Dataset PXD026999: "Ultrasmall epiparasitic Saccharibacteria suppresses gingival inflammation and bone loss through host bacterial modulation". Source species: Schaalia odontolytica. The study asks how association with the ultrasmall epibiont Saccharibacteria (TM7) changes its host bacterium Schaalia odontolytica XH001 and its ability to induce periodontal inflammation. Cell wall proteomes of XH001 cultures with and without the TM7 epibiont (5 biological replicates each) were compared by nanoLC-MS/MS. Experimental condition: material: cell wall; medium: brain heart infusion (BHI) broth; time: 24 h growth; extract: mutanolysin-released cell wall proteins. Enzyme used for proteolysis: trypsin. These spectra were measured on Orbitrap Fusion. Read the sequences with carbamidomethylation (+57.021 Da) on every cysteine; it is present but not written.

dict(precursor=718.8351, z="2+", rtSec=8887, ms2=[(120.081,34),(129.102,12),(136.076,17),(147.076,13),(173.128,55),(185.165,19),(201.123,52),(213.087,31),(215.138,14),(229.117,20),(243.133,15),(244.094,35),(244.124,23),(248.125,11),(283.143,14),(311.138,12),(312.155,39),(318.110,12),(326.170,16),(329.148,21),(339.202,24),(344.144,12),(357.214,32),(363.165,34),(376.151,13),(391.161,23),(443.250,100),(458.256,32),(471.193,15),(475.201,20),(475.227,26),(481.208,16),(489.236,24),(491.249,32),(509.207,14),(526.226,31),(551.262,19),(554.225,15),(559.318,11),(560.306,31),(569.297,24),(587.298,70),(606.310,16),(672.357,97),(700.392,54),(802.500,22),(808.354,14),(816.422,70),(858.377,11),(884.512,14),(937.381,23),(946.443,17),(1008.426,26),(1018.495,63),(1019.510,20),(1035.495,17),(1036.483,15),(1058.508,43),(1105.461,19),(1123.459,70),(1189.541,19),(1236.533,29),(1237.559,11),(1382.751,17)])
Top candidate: SLLDAEDKGEMTGA
Assignment confidence: 99%
Mods: none
Matched intensity: 22%
Measured neutral mass: 1435.656 Da
Residues the ladder does not order: S1-L2, D7-E10, G13-A14
Fragment ions: y11 at 1123.459; a2 at 173.128; b2 at 201.123; b10 at 1058.508; y12 at 1236.533; y10 at 1008.426; y9 at 937.381; y11-H2O at 1105.461; b11 at 1189.541; y8 at 808.354; y2 at 147.076; int. GEM at 318.110; y3 at 248.125